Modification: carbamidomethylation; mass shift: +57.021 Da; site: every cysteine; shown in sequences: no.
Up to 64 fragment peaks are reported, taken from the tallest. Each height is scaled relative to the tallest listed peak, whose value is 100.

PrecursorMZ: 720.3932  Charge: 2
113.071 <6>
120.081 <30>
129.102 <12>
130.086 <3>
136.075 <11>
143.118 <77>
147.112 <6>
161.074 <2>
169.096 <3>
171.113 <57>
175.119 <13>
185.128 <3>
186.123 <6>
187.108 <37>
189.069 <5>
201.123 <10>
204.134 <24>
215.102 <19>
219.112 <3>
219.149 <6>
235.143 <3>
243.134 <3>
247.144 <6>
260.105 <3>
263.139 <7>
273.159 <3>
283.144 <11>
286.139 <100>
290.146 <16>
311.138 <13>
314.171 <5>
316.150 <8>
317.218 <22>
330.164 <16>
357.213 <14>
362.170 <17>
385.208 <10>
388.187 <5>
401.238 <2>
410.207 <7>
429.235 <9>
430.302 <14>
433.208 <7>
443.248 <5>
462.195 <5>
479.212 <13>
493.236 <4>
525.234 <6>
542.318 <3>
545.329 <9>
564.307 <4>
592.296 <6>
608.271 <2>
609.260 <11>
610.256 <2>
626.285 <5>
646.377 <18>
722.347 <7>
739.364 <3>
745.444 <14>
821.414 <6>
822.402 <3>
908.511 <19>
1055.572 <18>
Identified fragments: none made
First choice: unassigned
Neutral mass: 1438.772 Da

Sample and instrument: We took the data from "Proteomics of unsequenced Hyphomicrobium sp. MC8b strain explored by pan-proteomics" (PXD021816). The analysed material came from Hyphomicrobium sp. MC8b. The protease here was trypsin. Acquired on Q Exactive HF.